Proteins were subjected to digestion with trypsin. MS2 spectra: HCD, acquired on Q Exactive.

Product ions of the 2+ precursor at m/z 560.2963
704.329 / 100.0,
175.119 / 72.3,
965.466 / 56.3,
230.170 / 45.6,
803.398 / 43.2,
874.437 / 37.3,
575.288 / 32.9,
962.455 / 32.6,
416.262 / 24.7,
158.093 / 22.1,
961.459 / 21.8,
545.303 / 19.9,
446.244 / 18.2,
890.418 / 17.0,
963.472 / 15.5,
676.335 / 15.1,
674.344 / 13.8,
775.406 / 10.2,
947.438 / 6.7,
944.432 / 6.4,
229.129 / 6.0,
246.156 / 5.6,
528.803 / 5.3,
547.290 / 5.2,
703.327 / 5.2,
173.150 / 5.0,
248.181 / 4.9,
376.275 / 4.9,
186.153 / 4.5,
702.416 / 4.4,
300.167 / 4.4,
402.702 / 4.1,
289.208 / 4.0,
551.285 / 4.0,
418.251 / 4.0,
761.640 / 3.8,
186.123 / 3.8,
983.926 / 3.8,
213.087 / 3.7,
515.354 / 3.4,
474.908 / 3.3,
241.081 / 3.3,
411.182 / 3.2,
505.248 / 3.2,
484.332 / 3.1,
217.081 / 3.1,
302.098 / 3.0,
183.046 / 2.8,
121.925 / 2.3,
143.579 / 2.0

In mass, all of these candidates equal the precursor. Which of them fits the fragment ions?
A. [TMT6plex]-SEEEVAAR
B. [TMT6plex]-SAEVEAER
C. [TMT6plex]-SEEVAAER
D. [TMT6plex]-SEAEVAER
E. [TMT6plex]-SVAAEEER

A, that is, [TMT6plex]-SEEEVAAR. Matched b and y ion counts: 10 for A, 2 for B, 6 for C, 4 for D and 3 for E.

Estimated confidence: 99%
Assignments:
m/z 175.119: y(1)
m/z 246.156: y(2)
m/z 416.262: y(4)
m/z 545.303: y(5)
m/z 674.344: y(6)
m/z 446.244: b(2)
m/z 575.288: b(3)
m/z 704.329: b(4)
m/z 803.398: b(5)
m/z 874.437: b(6)
m/z 158.093: y(1)-NH3
m/z 229.129: y(2)-NH3
m/z 300.167: y(3)-NH3
m/z 289.208: a(1)
m/z 418.251: a(2)
m/z 547.290: a(3)
m/z 676.335: a(4)
m/z 775.406: a(5)
m/z 551.285: parent-H2O++
m/z 230.170: intact tag